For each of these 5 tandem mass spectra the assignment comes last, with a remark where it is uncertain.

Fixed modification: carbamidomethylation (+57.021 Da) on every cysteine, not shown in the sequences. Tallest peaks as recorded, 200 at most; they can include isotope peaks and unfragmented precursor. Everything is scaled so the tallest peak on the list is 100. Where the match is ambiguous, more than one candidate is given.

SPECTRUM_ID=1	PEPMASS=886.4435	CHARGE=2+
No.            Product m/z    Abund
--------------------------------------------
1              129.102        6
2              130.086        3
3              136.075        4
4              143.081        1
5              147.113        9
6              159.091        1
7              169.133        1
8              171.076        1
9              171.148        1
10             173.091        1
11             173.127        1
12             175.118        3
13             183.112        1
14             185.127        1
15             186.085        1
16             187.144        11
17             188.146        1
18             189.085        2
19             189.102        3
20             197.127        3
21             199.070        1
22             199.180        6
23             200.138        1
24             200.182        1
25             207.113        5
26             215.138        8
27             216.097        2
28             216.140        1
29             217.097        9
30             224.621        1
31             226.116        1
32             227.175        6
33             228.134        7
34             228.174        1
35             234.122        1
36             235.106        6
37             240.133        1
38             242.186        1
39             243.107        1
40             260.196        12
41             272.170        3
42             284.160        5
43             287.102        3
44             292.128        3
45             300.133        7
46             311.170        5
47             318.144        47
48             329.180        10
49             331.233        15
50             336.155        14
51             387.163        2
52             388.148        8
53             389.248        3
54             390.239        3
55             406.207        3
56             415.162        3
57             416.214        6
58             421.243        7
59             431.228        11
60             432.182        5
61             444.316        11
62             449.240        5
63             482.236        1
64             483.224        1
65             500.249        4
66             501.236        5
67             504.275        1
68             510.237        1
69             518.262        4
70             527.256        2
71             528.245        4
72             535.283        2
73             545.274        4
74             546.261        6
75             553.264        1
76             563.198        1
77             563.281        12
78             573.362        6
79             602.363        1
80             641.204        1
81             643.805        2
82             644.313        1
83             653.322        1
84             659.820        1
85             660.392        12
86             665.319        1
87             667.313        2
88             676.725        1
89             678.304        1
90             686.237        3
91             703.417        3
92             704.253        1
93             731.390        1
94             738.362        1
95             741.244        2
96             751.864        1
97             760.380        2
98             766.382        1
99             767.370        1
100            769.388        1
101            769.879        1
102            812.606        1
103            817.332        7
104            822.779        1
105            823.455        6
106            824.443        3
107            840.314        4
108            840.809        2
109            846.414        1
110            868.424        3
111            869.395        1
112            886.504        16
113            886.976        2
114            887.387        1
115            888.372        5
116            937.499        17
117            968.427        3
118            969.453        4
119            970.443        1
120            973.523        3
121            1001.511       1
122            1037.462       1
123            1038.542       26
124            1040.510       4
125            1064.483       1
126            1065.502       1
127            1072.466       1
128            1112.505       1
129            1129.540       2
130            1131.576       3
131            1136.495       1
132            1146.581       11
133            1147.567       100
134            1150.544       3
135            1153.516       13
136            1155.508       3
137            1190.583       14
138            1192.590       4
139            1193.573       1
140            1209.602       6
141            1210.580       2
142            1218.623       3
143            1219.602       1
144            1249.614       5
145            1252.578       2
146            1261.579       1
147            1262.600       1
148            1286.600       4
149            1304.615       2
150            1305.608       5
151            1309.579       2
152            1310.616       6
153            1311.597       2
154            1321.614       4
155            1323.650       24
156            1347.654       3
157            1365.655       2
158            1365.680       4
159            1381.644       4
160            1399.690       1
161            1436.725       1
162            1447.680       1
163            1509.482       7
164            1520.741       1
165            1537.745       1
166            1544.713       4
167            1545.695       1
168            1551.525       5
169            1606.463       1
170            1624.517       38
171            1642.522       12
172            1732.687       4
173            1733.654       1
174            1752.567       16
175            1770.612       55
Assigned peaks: none
Proposed sequence: none found

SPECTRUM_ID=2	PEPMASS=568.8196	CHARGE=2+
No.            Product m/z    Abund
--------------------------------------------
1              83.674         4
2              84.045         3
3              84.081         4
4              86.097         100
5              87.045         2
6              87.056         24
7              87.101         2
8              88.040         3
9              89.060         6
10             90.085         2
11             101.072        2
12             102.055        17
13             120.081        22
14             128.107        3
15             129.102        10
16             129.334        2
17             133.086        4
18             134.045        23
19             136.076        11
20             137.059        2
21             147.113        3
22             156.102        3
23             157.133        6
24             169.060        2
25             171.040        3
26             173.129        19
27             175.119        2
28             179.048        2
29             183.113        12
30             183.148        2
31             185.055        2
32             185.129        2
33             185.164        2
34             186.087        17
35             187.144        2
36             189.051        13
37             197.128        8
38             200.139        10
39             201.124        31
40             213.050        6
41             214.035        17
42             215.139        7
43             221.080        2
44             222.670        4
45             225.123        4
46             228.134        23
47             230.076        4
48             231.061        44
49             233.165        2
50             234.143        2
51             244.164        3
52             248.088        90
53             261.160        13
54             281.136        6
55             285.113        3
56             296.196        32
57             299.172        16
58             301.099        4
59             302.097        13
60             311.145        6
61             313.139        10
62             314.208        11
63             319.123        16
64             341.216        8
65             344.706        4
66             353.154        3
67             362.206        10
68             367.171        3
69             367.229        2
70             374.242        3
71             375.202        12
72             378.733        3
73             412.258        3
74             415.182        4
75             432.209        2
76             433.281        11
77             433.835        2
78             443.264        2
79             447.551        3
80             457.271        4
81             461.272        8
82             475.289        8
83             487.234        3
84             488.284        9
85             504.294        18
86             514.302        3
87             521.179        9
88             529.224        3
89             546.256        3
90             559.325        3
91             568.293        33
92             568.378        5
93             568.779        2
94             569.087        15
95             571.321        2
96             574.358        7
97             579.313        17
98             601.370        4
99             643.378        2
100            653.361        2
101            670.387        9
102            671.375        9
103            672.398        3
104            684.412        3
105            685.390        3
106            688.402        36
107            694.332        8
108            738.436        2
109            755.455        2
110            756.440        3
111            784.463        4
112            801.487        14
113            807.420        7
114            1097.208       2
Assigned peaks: none
Proposed sequence: unknown

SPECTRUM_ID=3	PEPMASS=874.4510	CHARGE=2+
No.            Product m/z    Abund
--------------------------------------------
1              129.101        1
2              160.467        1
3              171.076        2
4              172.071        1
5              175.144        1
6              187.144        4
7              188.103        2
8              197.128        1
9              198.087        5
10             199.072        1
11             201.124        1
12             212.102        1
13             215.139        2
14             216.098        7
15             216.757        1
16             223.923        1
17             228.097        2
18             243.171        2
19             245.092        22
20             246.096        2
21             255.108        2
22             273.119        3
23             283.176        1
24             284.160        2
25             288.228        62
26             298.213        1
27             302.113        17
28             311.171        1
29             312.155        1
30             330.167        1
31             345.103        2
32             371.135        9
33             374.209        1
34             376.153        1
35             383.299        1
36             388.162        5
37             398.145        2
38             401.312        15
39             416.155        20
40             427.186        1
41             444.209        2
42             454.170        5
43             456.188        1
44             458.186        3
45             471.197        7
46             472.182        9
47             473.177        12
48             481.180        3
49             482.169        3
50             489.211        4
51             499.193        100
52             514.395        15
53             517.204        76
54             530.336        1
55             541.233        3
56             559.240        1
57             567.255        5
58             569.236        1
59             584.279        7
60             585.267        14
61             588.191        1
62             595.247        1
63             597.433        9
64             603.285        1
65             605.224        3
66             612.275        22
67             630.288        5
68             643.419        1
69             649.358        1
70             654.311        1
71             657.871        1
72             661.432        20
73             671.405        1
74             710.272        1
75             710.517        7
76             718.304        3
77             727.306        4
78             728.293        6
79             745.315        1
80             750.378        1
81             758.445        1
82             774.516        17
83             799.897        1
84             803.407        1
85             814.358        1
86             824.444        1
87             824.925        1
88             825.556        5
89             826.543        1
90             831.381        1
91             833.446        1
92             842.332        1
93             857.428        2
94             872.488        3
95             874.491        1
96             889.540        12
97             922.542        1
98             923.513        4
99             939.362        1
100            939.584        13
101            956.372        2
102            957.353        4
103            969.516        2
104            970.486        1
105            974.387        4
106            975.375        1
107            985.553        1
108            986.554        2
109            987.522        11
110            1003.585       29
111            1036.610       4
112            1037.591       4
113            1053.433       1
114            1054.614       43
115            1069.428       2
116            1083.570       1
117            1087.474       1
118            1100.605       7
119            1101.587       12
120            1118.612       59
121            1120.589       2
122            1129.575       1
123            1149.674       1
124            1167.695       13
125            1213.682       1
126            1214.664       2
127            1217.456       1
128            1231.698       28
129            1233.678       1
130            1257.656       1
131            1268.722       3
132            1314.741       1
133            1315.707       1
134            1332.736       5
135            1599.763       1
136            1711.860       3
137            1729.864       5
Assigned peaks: none
Proposed sequence: no reliable match

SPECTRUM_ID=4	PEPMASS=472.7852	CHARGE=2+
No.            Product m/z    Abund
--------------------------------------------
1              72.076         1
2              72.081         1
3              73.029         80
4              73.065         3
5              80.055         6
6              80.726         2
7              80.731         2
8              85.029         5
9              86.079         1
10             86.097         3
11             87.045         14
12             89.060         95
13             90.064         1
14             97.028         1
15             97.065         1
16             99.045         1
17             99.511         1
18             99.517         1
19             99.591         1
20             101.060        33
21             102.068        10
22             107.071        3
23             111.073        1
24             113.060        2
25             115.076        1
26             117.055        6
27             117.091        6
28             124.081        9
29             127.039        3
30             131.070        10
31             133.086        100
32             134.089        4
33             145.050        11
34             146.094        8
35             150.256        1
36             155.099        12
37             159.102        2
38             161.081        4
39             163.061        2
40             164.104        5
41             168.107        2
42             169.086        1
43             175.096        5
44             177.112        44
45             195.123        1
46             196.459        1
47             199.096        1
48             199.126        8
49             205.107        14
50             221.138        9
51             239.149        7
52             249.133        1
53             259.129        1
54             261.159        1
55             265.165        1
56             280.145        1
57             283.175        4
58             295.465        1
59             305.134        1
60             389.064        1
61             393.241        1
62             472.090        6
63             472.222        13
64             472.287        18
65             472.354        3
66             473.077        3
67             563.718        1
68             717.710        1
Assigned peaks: none
Proposed sequence: unknown

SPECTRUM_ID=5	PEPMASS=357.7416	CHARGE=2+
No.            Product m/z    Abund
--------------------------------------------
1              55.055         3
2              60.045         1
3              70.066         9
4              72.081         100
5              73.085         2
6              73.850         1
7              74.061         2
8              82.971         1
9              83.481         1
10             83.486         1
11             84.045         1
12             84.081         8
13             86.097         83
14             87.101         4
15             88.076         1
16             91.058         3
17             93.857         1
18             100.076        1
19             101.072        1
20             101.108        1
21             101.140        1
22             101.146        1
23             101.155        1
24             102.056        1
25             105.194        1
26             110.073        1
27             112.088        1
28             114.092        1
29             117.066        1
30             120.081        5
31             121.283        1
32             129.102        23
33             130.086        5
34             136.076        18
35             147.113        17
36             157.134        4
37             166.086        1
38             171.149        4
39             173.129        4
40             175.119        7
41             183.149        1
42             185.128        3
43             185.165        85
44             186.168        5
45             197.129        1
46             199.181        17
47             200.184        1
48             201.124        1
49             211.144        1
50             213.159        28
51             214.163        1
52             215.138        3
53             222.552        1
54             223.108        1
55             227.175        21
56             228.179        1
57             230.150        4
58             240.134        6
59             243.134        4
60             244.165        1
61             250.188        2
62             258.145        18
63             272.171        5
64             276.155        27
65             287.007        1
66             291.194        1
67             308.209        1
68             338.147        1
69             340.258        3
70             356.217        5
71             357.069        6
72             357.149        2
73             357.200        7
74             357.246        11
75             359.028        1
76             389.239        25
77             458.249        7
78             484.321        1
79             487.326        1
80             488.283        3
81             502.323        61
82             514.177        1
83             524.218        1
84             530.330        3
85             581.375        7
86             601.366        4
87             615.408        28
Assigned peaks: none
Proposed sequence: unassigned

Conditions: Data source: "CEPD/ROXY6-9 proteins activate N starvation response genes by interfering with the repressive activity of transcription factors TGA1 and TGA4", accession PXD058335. The analysed material came from Arabidopsis thaliana. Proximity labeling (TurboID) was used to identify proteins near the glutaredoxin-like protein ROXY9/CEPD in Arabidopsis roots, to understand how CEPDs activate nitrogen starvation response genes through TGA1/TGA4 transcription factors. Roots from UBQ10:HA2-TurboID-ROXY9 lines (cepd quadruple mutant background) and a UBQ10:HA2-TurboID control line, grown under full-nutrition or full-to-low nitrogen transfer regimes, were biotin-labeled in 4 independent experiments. Protein digestion was performed with trypsin. Instrument for these spectra: Q Exactive HF. Multiply charged fragments may be listed at their singly charged m/z, since the data were charge-deconvoluted.